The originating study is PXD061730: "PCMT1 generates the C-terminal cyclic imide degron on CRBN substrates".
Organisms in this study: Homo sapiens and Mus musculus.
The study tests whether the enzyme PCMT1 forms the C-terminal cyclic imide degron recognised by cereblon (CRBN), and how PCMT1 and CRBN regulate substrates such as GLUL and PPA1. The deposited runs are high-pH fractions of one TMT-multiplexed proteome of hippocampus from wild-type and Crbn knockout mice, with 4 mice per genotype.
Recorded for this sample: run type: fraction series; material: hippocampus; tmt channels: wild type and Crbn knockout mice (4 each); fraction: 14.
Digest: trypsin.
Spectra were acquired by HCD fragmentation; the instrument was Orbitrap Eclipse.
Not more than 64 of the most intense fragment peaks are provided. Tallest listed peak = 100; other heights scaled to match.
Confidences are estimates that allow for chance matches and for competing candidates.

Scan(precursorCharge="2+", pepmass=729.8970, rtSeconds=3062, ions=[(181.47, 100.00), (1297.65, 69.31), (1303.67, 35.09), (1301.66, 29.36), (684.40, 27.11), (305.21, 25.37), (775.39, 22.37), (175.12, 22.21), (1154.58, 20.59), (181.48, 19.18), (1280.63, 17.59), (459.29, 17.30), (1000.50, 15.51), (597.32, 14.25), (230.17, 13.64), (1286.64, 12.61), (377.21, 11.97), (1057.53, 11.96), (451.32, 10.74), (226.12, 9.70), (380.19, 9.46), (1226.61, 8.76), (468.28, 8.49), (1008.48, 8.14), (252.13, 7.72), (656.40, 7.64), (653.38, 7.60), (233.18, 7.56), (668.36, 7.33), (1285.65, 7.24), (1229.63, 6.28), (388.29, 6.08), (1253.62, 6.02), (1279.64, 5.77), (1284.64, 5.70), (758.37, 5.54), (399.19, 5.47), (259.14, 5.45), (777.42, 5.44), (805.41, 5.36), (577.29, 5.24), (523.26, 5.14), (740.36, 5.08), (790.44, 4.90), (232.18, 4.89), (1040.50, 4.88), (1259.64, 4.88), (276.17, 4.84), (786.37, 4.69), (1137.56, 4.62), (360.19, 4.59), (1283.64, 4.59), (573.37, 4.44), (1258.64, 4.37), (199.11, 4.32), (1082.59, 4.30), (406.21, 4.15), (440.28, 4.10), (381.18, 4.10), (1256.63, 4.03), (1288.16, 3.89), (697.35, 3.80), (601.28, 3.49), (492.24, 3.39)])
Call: (+304.21)-PGPQPTAETTR
Match confidence: very high
PTMs: a TMTpro tag on the N-terminus
Monoisotopic mass: 1457.7799 Da
Matched intensity: 29%
Backbone bonds with an ion: 7 of 10
Measured neutral mass: 1457.779 Da
Order not fixed by the main ion series: P3-Q4, P5-T6, A7-E8
Peak identities: {"y1": 175.12, "y2-17": 259.14, "y2": 276.17, "intact tag": 305.21, "y3-17": 360.19, "y3": 377.21, "internal GPQP": 380.19, "internal PTAE": 399.19, "b2": 459.29, "y9-17^2+": 492.24, "y5": 577.29, "internal PTAETT": 601.28, "a4": 656.40, "b4": 684.40, "y7-17": 758.37, "y7": 775.39, "y9": 1000.50, "y10-17": 1040.50, "y10": 1057.53, "b8": 1082.59}